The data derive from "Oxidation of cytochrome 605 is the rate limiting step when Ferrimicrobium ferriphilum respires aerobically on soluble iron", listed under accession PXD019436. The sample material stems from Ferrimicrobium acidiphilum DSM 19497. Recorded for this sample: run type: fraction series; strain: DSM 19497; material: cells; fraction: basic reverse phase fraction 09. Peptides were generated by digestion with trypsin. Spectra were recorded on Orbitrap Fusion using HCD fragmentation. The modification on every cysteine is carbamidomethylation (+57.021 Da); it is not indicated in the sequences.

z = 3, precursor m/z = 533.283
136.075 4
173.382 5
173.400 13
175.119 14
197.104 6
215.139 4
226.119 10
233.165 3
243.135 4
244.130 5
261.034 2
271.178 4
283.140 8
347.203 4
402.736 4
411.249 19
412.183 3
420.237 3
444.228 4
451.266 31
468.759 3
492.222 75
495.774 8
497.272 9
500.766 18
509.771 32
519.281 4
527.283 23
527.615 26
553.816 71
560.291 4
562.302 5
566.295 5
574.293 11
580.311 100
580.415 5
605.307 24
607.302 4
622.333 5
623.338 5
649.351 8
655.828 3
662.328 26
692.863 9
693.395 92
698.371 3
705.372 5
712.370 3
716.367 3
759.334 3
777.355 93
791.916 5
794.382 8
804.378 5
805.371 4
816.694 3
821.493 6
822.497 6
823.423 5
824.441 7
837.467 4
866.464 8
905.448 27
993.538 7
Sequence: GRYDIGDKLEYLR
Confidence in the match: 99%
Also possible: none
Modified residues: none; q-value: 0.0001; Protein match: UTP--glucose-1-phosphate uridylyltransferase (gtaB, A0A0D8FWZ8); Residues: 251-263; Species: Ferrimicrobium acidiphilum; Observed mass: 1596.827 Da
Assigned peaks:
136.075 4 imm Y
173.382 5 ?
173.400 13 ?
175.119 14 y1
197.104 6 b2-NH3
215.139 4 int LE-CO
226.119 10 ?
233.165 3 ?
243.135 4 int LE
244.130 5 int DK
261.034 2 ?
271.178 4 y2-NH3
283.140 8 ?
347.203 4 y5 2+
402.736 4 y6-NH3 2+
411.249 19 y6 2+
412.183 3 ?
420.237 3 ?
444.228 4 b8-H2O 2+
451.266 31 y3
468.759 3 y7 2+
492.222 75 b4
495.774 8 ?
497.272 9 y8 2+
500.766 18 b9-H2O 2+
509.771 32 b9 2+
519.281 4 int LEYL
527.283 23 prec-H2O 3+
527.615 26 prec-H2O 3+ iso1
553.816 71 y9 2+
560.291 4 ?
562.302 5 y4-H2O
566.295 5 ?
574.293 11 b10 2+
580.311 100 y4
580.415 5 ?
605.307 24 b5
607.302 4 ?
622.333 5 ?
623.338 5 ?
649.351 8 ?
655.828 3 b11 2+
662.328 26 b6
692.863 9 y11 2+
693.395 92 y5
698.371 3 ?
705.372 5 ?
712.370 3 b12 2+
716.367 3 ?
759.334 3 ?
777.355 93 b7
791.916 5 ?
794.382 8 ?
804.378 5 ?
805.371 4 ?
816.694 3 ?
821.493 6 y6
822.497 6 y6 iso1
823.423 5 ?
824.441 7 ?
837.467 4 ?
866.464 8 ?
905.448 27 b8
993.538 7 y8